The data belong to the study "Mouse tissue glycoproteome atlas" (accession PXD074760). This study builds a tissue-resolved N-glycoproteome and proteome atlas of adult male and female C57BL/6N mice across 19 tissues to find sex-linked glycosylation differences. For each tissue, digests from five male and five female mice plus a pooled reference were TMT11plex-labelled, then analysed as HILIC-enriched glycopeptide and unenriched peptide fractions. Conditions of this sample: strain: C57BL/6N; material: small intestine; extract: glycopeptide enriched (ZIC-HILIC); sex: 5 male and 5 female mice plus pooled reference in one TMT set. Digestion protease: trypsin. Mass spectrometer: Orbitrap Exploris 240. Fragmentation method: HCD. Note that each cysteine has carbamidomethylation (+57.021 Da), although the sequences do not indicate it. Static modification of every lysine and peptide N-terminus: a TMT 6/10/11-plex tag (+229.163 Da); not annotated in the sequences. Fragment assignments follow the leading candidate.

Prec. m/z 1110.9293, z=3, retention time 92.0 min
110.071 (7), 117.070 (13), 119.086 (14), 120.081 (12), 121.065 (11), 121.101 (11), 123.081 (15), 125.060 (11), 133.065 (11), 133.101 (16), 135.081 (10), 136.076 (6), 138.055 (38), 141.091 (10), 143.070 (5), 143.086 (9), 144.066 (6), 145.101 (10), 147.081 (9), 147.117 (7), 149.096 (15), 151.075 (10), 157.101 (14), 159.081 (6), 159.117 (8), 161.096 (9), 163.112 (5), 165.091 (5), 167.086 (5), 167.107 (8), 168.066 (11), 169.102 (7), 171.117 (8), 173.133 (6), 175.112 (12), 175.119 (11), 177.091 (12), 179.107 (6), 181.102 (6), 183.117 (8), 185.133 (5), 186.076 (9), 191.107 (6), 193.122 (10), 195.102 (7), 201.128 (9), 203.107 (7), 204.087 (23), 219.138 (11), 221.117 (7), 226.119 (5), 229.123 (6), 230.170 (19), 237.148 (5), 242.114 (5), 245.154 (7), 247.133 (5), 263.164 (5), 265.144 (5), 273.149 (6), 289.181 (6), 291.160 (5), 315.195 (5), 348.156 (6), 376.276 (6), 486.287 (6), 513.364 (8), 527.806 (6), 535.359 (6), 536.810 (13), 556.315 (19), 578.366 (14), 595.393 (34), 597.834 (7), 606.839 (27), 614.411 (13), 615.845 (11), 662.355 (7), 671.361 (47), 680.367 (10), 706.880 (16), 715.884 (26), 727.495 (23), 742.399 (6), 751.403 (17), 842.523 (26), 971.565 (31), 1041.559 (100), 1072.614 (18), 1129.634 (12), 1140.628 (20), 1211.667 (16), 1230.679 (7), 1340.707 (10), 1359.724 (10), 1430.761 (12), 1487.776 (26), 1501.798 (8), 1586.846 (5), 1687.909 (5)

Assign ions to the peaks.
- 175.119: y1
- 595.393: y5
- 1041.559: y9
- 1140.628: y10
- 1211.667: y11
- 1340.707: y12
- 1487.776: y13
- 1586.846: y14
- 1687.909: y15
- 513.364: b3
- 614.411: b4
- 727.495: b5
- 842.523: b6
- 971.565: b7
- 1072.614: b8
- 1129.634: b9
- 1230.679: b10
- 1359.724: b11
- 1430.761: b12
- 1501.798: b13
- 578.366: y5-NH3
- 348.156: int FEA
- 120.081: Imm-F
- 230.170: cleaved tag

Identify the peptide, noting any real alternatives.
AVLTIDETGTEAAAATVFEAVPMSMPPILR
P(correct): 0.99

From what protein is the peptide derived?
Alpha-1-antitrypsin 1-2 (Serpina1b, P22599), residues 355 to 384.

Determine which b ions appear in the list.
b3, b4, b5, b6, b7, b8, b9, b10, b11, b12 and b13.

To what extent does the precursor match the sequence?
The calculated value is m/z 1110.9224, and the resulting error is +6.2 ppm.

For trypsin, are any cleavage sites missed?
It has none.